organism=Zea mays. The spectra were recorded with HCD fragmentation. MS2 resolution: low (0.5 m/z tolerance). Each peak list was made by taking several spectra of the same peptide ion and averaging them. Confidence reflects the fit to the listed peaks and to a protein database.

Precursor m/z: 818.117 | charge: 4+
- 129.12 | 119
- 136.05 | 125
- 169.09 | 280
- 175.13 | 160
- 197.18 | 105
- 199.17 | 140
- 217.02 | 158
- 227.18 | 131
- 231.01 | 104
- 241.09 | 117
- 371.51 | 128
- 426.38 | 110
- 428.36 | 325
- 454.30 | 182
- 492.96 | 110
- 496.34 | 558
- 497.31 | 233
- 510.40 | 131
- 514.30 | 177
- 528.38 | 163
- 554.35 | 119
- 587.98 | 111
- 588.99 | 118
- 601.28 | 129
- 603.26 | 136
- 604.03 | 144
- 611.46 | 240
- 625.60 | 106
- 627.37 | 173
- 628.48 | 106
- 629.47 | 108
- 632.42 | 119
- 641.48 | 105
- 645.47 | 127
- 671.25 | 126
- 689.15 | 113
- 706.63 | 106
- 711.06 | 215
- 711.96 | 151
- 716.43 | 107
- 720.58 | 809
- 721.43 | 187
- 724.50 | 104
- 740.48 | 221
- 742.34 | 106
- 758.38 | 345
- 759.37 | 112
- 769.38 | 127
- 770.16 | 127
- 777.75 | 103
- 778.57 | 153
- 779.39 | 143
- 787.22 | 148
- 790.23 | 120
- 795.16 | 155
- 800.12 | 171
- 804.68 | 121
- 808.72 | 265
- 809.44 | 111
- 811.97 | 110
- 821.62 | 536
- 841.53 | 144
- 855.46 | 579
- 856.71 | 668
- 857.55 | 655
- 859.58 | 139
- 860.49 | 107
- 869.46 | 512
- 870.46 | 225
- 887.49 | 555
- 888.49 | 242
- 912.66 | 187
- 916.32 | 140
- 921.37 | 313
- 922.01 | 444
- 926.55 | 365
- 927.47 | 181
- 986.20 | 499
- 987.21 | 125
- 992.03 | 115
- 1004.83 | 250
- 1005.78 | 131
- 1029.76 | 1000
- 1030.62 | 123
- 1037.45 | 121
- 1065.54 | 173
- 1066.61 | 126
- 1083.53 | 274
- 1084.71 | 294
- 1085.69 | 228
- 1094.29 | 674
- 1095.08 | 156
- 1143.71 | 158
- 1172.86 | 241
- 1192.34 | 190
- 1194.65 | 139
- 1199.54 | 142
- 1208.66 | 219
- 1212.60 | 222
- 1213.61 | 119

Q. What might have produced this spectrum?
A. EETERIEPVESEEASDQRNDAPFDYSAR - 99%

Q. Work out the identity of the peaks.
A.
- 1029.76: y18^2
- 720.58: y12^2
- 1094.29: y19^2
- 856.71: y15^2
- 855.46: y7
- 496.34: y4
- 887.49: b7
- 821.62: y14^2
- 869.46: b7-18
- 986.20: y17^2
- 926.55: y8
- 758.38: y6
- 428.36: y7^2
- 921.37: y16^2
- 1083.53: b9
- 888.49: b7 isotope
- 1172.86: b20^2
- 611.46: y5
- 497.31: y4 isotope
- 1212.60: b10
- 1192.34: y21^2
- 927.47: y8 isotope
- 1065.54: b9-18
- 627.37: b5-18
- 175.13: y1
- 1143.71: y20^2
- 1194.65: b10-18
- 136.05: Imm-Y
- 1213.61: b10 isotope
- 241.09: b2-18
- 759.37: y6 isotope
- 492.96: b8^2